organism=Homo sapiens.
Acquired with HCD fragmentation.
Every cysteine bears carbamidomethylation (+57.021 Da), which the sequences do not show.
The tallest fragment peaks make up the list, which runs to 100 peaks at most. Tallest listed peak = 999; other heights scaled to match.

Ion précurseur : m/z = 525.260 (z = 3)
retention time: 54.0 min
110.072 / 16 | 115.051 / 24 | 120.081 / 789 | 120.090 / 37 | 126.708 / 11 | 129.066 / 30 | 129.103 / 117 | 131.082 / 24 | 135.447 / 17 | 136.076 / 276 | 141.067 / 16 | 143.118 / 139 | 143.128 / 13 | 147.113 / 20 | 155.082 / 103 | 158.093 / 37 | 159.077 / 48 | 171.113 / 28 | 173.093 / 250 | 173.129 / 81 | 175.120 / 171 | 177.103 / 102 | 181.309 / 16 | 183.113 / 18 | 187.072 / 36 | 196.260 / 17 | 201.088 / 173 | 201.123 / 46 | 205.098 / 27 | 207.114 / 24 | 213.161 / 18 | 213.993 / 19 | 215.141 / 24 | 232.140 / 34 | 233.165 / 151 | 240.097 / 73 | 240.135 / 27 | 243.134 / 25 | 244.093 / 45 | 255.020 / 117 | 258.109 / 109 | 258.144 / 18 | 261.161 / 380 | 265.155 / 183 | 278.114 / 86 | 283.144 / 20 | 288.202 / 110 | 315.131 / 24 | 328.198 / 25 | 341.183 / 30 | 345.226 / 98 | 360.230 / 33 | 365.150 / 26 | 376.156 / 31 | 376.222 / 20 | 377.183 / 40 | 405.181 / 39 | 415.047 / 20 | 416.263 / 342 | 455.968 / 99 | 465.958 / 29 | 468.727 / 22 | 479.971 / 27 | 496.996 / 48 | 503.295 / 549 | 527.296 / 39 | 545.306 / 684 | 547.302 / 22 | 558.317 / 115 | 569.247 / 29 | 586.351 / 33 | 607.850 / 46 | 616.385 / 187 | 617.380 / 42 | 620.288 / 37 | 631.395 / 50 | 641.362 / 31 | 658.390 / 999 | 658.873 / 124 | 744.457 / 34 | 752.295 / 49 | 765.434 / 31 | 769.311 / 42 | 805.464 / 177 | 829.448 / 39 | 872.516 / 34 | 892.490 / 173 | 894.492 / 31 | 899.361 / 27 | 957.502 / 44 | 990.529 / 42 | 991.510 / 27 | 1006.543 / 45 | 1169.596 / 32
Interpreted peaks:
y1+ +R: 175.120
y2+ +L: 288.202
y3+ +Q: 416.263
y4+ +E: 545.306
y5+ +L: 658.390
y6+ +F: 805.464
y7+ +S: 892.490
y8+ +N: 1006.543
y9+ +Y: 1169.596
b2+ +AE: 201.088
b3+ +G: 258.109
b4+ +F: 405.181
b7+ +YNS: 769.311
y1-NH3+: 158.093
y4-H2O+: 527.296
y5-NH3+: 641.362
b3-H2O+: 240.097
b7-NH3+: 752.295
b8-NH3+: 899.361
a2+: 173.093
a4+: 377.183
EG-CO internal: 159.077
GF-CO internal: 177.103
EG internal: 187.072
GF internal: 205.098
LE-CO internal: 215.141
FL-CO internal: 233.165
LE internal: 243.134
FL internal: 261.161
YN internal: 278.114
F immonium: 120.081
Y immonium: 136.076
Likeliest peptide: AEGFYNSFLEQLR
Confidence in the match: firm, 99%
Chemical formula: C72H104N18O22 | Matched intensity: 63% | Measured neutral mass: 1572.758 Da | Order taken from the database: A1-E2